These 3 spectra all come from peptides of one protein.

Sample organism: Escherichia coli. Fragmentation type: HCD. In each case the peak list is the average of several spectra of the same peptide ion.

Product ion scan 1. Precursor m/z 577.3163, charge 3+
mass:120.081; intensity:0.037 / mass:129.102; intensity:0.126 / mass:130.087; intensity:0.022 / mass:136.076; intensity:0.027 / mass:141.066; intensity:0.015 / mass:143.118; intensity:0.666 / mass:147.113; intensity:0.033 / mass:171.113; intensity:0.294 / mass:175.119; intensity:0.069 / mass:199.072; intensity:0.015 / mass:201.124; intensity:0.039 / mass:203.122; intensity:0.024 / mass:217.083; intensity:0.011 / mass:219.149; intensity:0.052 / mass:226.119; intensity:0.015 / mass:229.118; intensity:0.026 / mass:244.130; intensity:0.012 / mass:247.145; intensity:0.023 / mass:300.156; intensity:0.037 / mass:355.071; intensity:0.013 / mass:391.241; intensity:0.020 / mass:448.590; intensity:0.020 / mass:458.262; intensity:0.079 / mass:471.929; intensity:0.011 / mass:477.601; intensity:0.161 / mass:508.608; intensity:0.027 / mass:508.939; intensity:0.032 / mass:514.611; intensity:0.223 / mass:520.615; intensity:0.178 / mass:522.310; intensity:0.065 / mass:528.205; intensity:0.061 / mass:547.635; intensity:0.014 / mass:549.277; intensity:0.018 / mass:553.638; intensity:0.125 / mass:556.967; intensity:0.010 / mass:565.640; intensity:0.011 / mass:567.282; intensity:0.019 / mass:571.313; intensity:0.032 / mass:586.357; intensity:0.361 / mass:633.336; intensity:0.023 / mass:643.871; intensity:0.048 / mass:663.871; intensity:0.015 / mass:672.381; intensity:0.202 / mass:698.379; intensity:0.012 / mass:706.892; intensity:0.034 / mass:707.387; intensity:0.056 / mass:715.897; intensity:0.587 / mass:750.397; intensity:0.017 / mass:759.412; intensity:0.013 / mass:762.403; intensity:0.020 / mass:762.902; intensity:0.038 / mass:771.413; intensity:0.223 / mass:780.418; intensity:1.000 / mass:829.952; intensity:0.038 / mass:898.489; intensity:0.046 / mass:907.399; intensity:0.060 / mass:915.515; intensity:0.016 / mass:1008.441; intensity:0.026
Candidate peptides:
1. AVESGDKKPLRTWSR | high
Annotated peaks:
mass:120.081; intensity:0.037; id:? / mass:129.102; intensity:0.126; id:? / mass:130.087; intensity:0.022; id:? / mass:136.076; intensity:0.027; id:? / mass:141.066; intensity:0.015; id:? / mass:143.118; intensity:0.666; id:a2 / mass:147.113; intensity:0.033; id:? / mass:171.113; intensity:0.294; id:b2 / mass:175.119; intensity:0.069; id:y1 / mass:199.072; intensity:0.015; id:int. ES-H2O / mass:201.124; intensity:0.039; id:int. VE-CO / mass:203.122; intensity:0.024; id:? / mass:217.083; intensity:0.011; id:int. ES / mass:219.149; intensity:0.052; id:? / mass:226.119; intensity:0.015; id:? / mass:229.118; intensity:0.026; id:int. VE / mass:244.130; intensity:0.012; id:int. DK / mass:247.145; intensity:0.023; id:? / mass:300.156; intensity:0.037; id:b3 / mass:355.071; intensity:0.013; id:? / mass:391.241; intensity:0.020; id:? / mass:448.590; intensity:0.020; id:? / mass:458.262; intensity:0.079; id:y7 2+ / mass:471.929; intensity:0.011; id:? / mass:477.601; intensity:0.161; id:y12 3+ / mass:508.608; intensity:0.027; id:? / mass:508.939; intensity:0.032; id:? / mass:514.611; intensity:0.223; id:? / mass:520.615; intensity:0.178; id:y13 3+ / mass:522.310; intensity:0.065; id:y8 2+ / mass:528.205; intensity:0.061; id:? / mass:547.635; intensity:0.014; id:? / mass:549.277; intensity:0.018; id:y4 / mass:553.638; intensity:0.125; id:y14 3+ / mass:556.967; intensity:0.010; id:? / mass:565.640; intensity:0.011; id:? / mass:567.282; intensity:0.019; id:? / mass:571.313; intensity:0.032; id:precursor-H2O 3+ / mass:586.357; intensity:0.361; id:y9 2+ / mass:633.336; intensity:0.023; id:? / mass:643.871; intensity:0.048; id:y10 2+ / mass:663.871; intensity:0.015; id:y11-NH3 2+ / mass:672.381; intensity:0.202; id:y11 2+ / mass:698.379; intensity:0.012; id:? / mass:706.892; intensity:0.034; id:y12-H2O 2+ / mass:707.387; intensity:0.056; id:y12-NH3 2+ / mass:715.897; intensity:0.587; id:y12 2+ / mass:750.397; intensity:0.017; id:? / mass:759.412; intensity:0.013; id:? / mass:762.403; intensity:0.020; id:? / mass:762.902; intensity:0.038; id:? / mass:771.413; intensity:0.223; id:y13-H2O 2+ / mass:780.418; intensity:1.000; id:y13 2+ / mass:829.952; intensity:0.038; id:y14 2+ / mass:898.489; intensity:0.046; id:y7-NH3 / mass:907.399; intensity:0.060; id:? / mass:915.515; intensity:0.016; id:y7 / mass:1008.441; intensity:0.026; id:?

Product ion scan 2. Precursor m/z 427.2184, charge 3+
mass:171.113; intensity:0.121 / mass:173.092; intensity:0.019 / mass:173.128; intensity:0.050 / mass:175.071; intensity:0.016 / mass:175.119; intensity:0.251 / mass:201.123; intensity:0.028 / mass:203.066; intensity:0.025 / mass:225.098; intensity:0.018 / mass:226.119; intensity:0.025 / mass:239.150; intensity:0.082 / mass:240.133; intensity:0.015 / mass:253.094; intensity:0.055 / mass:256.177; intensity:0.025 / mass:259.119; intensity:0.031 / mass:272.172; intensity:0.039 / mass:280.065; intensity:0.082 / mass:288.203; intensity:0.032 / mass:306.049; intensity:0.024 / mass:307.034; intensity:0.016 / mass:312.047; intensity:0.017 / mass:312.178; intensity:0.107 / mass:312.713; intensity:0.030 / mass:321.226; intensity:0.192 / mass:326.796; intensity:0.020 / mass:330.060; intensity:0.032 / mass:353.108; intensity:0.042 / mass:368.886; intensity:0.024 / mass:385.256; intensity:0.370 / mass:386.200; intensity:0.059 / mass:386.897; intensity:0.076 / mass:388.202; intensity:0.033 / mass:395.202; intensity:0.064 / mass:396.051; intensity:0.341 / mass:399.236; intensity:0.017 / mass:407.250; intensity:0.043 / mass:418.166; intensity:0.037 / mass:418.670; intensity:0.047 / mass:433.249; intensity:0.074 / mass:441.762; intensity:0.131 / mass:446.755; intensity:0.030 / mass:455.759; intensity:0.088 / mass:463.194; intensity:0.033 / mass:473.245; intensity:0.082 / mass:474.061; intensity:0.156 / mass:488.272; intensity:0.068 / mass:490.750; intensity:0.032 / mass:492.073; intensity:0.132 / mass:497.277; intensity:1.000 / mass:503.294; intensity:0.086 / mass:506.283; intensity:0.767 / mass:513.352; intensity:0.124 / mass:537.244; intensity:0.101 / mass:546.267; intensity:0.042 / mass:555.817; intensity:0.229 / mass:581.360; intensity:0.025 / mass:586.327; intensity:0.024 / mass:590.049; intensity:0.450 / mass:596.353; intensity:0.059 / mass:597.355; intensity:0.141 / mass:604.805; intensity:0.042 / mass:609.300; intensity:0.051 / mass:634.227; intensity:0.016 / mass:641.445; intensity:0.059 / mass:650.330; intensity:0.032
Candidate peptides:
1. AVES[Phospho]GDKKPLR | high
Annotated peaks:
mass:171.113; intensity:0.121; id:b2 / mass:173.092; intensity:0.019; id:? / mass:173.128; intensity:0.050; id:? / mass:175.071; intensity:0.016; id:? / mass:175.119; intensity:0.251; id:y1 / mass:201.123; intensity:0.028; id:? / mass:203.066; intensity:0.025; id:? / mass:225.098; intensity:0.018; id:? / mass:226.119; intensity:0.025; id:? / mass:239.150; intensity:0.082; id:? / mass:240.133; intensity:0.015; id:? / mass:253.094; intensity:0.055; id:? / mass:256.177; intensity:0.025; id:? / mass:259.119; intensity:0.031; id:? / mass:272.172; intensity:0.039; id:? / mass:280.065; intensity:0.082; id:? / mass:288.203; intensity:0.032; id:y2 / mass:306.049; intensity:0.024; id:? / mass:307.034; intensity:0.016; id:? / mass:312.047; intensity:0.017; id:? / mass:312.178; intensity:0.107; id:? / mass:312.713; intensity:0.030; id:y5-NH3 2+ / mass:321.226; intensity:0.192; id:y5 2+ / mass:326.796; intensity:0.020; id:? / mass:330.060; intensity:0.032; id:? / mass:353.108; intensity:0.042; id:? / mass:368.886; intensity:0.024; id:? / mass:385.256; intensity:0.370; id:y3 / mass:386.200; intensity:0.059; id:? / mass:386.897; intensity:0.076; id:? / mass:388.202; intensity:0.033; id:? / mass:395.202; intensity:0.064; id:? / mass:396.051; intensity:0.341; id:? / mass:399.236; intensity:0.017; id:? / mass:407.250; intensity:0.043; id:y7 2+ / mass:418.166; intensity:0.037; id:? / mass:418.670; intensity:0.047; id:? / mass:433.249; intensity:0.074; id:? / mass:441.762; intensity:0.131; id:y8-H3PO4 2+ / mass:446.755; intensity:0.030; id:? / mass:455.759; intensity:0.088; id:? / mass:463.194; intensity:0.033; id:? / mass:473.245; intensity:0.082; id:? / mass:474.061; intensity:0.156; id:? / mass:488.272; intensity:0.068; id:? / mass:490.750; intensity:0.032; id:y8 2+ / mass:492.073; intensity:0.132; id:? / mass:497.277; intensity:1.000; id:? / mass:503.294; intensity:0.086; id:? / mass:506.283; intensity:0.767; id:y9-H3PO4 2+ / mass:513.352; intensity:0.124; id:y4 / mass:537.244; intensity:0.101; id:? / mass:546.267; intensity:0.042; id:y9-H2O 2+ / mass:555.817; intensity:0.229; id:y10-H3PO4 2+ / mass:581.360; intensity:0.025; id:? / mass:586.327; intensity:0.024; id:? / mass:590.049; intensity:0.450; id:? / mass:596.353; intensity:0.059; id:? / mass:597.355; intensity:0.141; id:? / mass:604.805; intensity:0.042; id:y10 2+ / mass:609.300; intensity:0.051; id:? / mass:634.227; intensity:0.016; id:? / mass:641.445; intensity:0.059; id:y5 / mass:650.330; intensity:0.032; id:?

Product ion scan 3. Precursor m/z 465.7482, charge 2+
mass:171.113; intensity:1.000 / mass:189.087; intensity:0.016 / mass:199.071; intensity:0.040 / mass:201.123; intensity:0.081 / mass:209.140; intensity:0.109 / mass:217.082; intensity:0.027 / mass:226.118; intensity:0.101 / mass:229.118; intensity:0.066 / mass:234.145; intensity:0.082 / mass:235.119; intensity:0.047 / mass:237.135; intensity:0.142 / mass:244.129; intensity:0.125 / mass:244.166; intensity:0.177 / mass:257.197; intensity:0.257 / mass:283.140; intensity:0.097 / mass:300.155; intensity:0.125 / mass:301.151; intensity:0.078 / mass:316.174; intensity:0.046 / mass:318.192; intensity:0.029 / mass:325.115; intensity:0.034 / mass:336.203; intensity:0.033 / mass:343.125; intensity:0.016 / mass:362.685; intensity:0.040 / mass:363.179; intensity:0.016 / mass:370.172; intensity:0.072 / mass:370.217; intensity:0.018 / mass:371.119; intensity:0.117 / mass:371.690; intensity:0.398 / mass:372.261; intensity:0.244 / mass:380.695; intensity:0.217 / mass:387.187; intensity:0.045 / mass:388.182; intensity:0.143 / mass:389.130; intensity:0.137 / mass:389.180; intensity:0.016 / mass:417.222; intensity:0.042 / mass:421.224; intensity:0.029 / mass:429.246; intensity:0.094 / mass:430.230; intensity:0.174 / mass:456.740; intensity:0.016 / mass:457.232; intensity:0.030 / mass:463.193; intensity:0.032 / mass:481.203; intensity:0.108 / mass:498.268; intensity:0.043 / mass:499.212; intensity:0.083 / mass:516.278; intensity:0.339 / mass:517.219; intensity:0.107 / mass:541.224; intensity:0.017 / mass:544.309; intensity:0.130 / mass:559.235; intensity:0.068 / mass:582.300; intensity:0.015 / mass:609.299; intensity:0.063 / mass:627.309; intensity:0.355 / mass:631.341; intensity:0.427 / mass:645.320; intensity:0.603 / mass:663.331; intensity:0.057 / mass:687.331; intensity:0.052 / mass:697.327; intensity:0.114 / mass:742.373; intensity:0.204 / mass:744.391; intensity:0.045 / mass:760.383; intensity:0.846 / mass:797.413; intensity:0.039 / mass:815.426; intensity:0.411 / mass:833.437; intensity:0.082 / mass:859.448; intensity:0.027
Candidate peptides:
1. AVESGDKKP | high
Annotated peaks:
mass:171.113; intensity:1.000; id:b2 / mass:189.087; intensity:0.016; id:int. ES-CO / mass:199.071; intensity:0.040; id:int. ES-H2O / mass:201.123; intensity:0.081; id:int. VE-CO / mass:209.140; intensity:0.109; id:? / mass:217.082; intensity:0.027; id:int. ES / mass:226.118; intensity:0.101; id:? / mass:229.118; intensity:0.066; id:int. VE / mass:234.145; intensity:0.082; id:? / mass:235.119; intensity:0.047; id:? / mass:237.135; intensity:0.142; id:? / mass:244.129; intensity:0.125; id:int. DK / mass:244.166; intensity:0.177; id:y2 / mass:257.197; intensity:0.257; id:int. KK / mass:283.140; intensity:0.097; id:? / mass:300.155; intensity:0.125; id:b3 / mass:301.151; intensity:0.078; id:int. GDK / mass:316.174; intensity:0.046; id:y6 2+ / mass:318.192; intensity:0.029; id:? / mass:325.115; intensity:0.034; id:? / mass:336.203; intensity:0.033; id:? / mass:343.125; intensity:0.016; id:? / mass:362.685; intensity:0.040; id:? / mass:363.179; intensity:0.016; id:? / mass:370.172; intensity:0.072; id:? / mass:370.217; intensity:0.018; id:? / mass:371.119; intensity:0.117; id:? / mass:371.690; intensity:0.398; id:y7-H2O 2+ / mass:372.261; intensity:0.244; id:y3 / mass:380.695; intensity:0.217; id:y7 2+ / mass:387.187; intensity:0.045; id:b4 / mass:388.182; intensity:0.143; id:int. SGDK / mass:389.130; intensity:0.137; id:int. ESGD / mass:389.180; intensity:0.016; id:int. SGDK iso1 / mass:417.222; intensity:0.042; id:? / mass:421.224; intensity:0.029; id:y8-H2O 2+ / mass:429.246; intensity:0.094; id:int. GDKK / mass:430.230; intensity:0.174; id:y8 2+ / mass:456.740; intensity:0.016; id:precursor-H2O 2+ / mass:457.232; intensity:0.030; id:precursor-NH3 2+ / mass:463.193; intensity:0.032; id:? / mass:481.203; intensity:0.108; id:? / mass:498.268; intensity:0.043; id:? / mass:499.212; intensity:0.083; id:? / mass:516.278; intensity:0.339; id:? / mass:517.219; intensity:0.107; id:? / mass:541.224; intensity:0.017; id:b6-H2O / mass:544.309; intensity:0.130; id:y5 / mass:559.235; intensity:0.068; id:b6 / mass:582.300; intensity:0.015; id:? / mass:609.299; intensity:0.063; id:? / mass:627.309; intensity:0.355; id:? / mass:631.341; intensity:0.427; id:y6 / mass:645.320; intensity:0.603; id:? / mass:663.331; intensity:0.057; id:? / mass:687.331; intensity:0.052; id:b7 / mass:697.327; intensity:0.114; id:? / mass:742.373; intensity:0.204; id:y7-H2O / mass:744.391; intensity:0.045; id:? / mass:760.383; intensity:0.846; id:y7 / mass:797.413; intensity:0.039; id:b8-H2O / mass:815.426; intensity:0.411; id:b8 / mass:833.437; intensity:0.082; id:? / mass:859.448; intensity:0.027; id:y8

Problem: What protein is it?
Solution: Small ribosomal subunit protein uS19 (rpsS, P0A7U3).

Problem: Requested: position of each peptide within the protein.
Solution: AVESGDKKP (22-30), AVESGDKKPLR (22-32), AVESGDKKPLRTWSR (22-36).

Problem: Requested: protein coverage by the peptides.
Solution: The coverage comes to 15 of 92 residues, or 16%.